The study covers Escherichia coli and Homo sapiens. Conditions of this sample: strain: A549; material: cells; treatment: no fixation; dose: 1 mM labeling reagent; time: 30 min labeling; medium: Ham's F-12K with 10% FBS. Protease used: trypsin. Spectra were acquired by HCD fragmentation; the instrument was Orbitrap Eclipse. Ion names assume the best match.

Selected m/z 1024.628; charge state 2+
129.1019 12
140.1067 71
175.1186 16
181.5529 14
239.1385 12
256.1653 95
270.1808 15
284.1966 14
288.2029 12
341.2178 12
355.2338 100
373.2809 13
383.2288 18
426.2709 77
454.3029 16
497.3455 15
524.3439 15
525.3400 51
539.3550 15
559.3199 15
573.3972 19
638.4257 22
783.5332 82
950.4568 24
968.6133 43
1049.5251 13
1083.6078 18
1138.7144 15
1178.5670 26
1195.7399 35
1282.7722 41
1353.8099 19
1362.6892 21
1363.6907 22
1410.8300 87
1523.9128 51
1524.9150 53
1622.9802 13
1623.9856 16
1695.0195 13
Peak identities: 373.2809 [y3], 573.3972 [y5], 783.5332 [y7], 968.6133 [y9], 1138.7144 [y11], 1195.7399 [y12], 1282.7722 [y13], 1353.8099 [y14], 1410.8300 [y15], 1523.9128 [y16], 1622.9802 [y17], 256.1653 [b2], 355.2338 [b3], 426.2709 [b4], 525.3400 [b5], 638.4257 [b6], 129.1019 [y1-H2O], 239.1385 [b2-NH3], 497.3455 [a5], 270.1808 [int(VAV)], 284.1966 [int(K[Propionyl]V)], 341.2178 [int(AVLG)], 454.3029 [int(K[Propionyl]VAV)], 524.3439 [int(PLSLL)], 1524.9150 [y16 isotope], 1623.9856 [y17 isotope]
Possible sequences:
1) AK[Propionyl]VAVLGASGGIGQPLSLLLK: 90%
Share of listed intensity explained: 76% | Cleavages seen: 13 of 20 | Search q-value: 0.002 | From protein: Malate dehydrogenase, mitochondrial (MDH2, P40926) | Residues: 25-45 | Organism: Homo sapiens | Termini: one end was not made by the enzyme | Stretches of unproven order: A1-K2, G11-I12, G13-Q14, P15-L16, S17-L18, L19-K21